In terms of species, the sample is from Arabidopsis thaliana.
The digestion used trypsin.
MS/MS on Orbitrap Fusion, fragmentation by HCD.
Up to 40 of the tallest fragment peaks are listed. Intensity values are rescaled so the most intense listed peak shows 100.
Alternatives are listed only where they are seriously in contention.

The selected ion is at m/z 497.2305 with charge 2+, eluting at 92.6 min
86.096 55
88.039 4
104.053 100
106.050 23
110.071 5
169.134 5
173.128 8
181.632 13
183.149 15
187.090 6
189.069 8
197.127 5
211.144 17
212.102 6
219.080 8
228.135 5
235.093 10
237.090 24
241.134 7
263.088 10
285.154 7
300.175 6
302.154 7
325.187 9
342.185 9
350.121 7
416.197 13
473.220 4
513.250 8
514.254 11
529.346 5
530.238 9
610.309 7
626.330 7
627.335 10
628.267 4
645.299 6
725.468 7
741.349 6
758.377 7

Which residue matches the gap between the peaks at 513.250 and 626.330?
The gap comes to 113.080. The residue that fits is leucine or isoleucine (L/I), residue mass 113.084.

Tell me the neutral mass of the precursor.
Neutral mass = 2 × (m/z − 1.00728) = 992.446 Da.

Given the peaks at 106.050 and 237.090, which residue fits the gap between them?
The residue matching the gap of 131.040 is methionine (M), residue mass 131.040.

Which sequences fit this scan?
1. MGINPIMMS [99%]

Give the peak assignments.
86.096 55 immonium L/I
88.039 4 y1-H2O
104.053 100 immonium M
106.050 23 y1
110.071 5 none
169.134 5 none
173.128 8 none
181.632 13 none
183.149 15 internal-PI-CO
187.090 6 none
189.069 8 b2
197.127 5 none
211.144 17 internal-PI
212.102 6 internal-NP
219.080 8 y2-H2O
228.135 5 internal-IN
235.093 10 internal-MM-CO
237.090 24 y2
241.134 7 none
263.088 10 internal-MM
285.154 7 internal-GIN
300.175 6 none
302.154 7 b3
325.187 9 internal-INP
342.185 9 internal-PIM
350.121 7 y3-H2O
416.197 13 b4
473.220 4 none
513.250 8 b5
514.254 11 none
529.346 5 none
530.238 9 none
610.309 7 none
626.330 7 b6
627.335 10 none
628.267 4 none
645.299 6 none
725.468 7 none
741.349 6 none
758.377 7 none

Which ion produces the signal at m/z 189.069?
The peak at m/z 189.069 is b2: the first 2 residues (MG), charge 1+.

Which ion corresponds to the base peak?
m/z 104.053 is identified as immonium M, representing the immonium ion of methionine.

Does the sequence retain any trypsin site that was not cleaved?
Count: 0.